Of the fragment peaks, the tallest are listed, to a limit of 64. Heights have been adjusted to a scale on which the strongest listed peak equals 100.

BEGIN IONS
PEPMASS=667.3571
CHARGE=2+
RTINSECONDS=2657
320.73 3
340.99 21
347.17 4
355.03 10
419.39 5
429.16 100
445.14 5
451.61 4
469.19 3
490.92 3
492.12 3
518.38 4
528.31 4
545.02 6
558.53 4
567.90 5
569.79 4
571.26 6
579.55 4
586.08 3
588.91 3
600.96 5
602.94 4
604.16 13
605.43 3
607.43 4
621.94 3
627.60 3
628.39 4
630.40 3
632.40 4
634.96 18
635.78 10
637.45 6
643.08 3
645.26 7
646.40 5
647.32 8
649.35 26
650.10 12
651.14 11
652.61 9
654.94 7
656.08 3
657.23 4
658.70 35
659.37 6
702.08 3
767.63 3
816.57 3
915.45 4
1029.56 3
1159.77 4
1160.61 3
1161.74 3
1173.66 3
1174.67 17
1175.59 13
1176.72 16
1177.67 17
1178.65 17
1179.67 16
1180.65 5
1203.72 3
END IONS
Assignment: [TMTpro]-NVSSATHSAR
Estimated probability: 90%
Mods: a TMTpro tag on the N-terminus; Chemical formula: C48[13C]7H93N17[15N]2O19; Mass error: -5.6 ppm; Bonds covered: 5 of 9; Organism: Homo sapiens; Observed mass: 1332.700 Da
Labelled peaks:
  419.39 b1
  518.38 b2
  571.26 y5
  605.43 b3
  658.70 p-H2O^2
  915.45 y9
  1159.77 b9
  1160.61 b9 isotope

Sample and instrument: Sample origin: Homo sapiens. Sample details: strain: HEK293A; material: cells; extract: streptavidin pulldown of biotinylated proteins; multiplexed conditions: Galphaq(Q209L)-TurboID, Galphaq(wild type)-TurboID, TurboID-CaaX control. The protease used was trypsin. The instrument was Orbitrap Fusion, and the fragmentation method was CID. Fragment m/z values are accurate only to about 0.5.